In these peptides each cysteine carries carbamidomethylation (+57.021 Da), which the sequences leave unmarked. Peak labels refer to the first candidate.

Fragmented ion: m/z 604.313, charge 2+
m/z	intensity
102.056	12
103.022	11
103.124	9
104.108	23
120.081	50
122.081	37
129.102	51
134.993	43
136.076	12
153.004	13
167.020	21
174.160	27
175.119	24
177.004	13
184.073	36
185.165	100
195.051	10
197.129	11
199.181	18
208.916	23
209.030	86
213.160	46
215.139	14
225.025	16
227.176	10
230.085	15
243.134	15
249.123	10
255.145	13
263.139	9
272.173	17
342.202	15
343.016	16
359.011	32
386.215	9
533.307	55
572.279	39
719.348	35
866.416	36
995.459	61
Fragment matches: 102.056 (Imm-E), 120.081 (Imm-F), 175.119 (y1), 185.165 (a2), 213.160 (b2), 215.139 (IE-CO internal), 243.134 (IE internal), 255.145 (y2-NH3), 272.173 (y2), 342.202 (b3), 386.215 (y3), 572.279 (y5), 719.348 (y6), 866.416 (y7), 995.459 (y8)
Call: VIEFFGENPR (very likely)
Molecular formula: C56H82N14O16; Calculated mass: 1206.6033 Da; Explained intensity: 44%; Backbone bonds with an ion: 7 of 9; Observed mass: 1206.611 Da; Order not shown by the fragments: V1-I2, G6-E7

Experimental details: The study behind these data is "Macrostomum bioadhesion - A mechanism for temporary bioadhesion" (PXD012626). The specimen is from Macrostomum lignano. Digestion protease: trypsin. MS instrument: Q Exactive | fragmentation: HCD.